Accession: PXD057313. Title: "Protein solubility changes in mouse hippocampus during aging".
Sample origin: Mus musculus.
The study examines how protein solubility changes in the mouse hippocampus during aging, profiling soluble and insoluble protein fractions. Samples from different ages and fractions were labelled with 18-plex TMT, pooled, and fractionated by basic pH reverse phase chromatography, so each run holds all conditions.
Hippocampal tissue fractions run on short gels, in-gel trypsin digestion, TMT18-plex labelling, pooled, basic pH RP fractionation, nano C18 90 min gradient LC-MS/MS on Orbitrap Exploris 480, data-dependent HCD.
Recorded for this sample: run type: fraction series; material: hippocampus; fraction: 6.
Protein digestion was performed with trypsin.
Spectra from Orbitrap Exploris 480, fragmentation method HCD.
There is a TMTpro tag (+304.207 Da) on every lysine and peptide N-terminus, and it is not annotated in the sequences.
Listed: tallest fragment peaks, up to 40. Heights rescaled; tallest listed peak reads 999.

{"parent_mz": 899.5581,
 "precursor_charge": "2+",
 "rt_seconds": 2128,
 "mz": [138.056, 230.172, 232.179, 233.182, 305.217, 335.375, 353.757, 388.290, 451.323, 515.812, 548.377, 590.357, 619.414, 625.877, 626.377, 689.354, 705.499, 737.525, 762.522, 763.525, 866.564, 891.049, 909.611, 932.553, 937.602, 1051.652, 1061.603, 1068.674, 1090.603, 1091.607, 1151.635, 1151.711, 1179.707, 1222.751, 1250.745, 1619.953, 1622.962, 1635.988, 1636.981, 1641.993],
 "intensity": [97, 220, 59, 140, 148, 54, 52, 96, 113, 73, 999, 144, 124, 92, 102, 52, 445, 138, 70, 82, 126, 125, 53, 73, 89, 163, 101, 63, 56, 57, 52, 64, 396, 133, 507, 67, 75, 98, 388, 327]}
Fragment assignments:
305.217 → tag ion
451.323 → y1
548.377 → y2
590.357 → b5(2+)
619.414 → y3
625.877 → b6(2+)
626.377 → b6(2+) 13C
737.525 → b1
866.564 → b2
891.049 → precursor-NH3(2+)
909.611 → a3
932.553 → y6
937.602 → b3
1051.652 → b4
1061.603 → y7
1151.711 → a5
1179.707 → b5
1222.751 → a6
1250.745 → b6
Putative peptide: KEANQAPK
Assignment confidence: high
Lower-ranked matches: -
Theoretical neutral mass: 1797.0930 Da | Share of listed intensity explained: 58% | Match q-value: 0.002 | Protein: Leucine-rich repeat-containing protein 59 (Lrrc59, Q922Q8) | Measured neutral mass: 1797.102 Da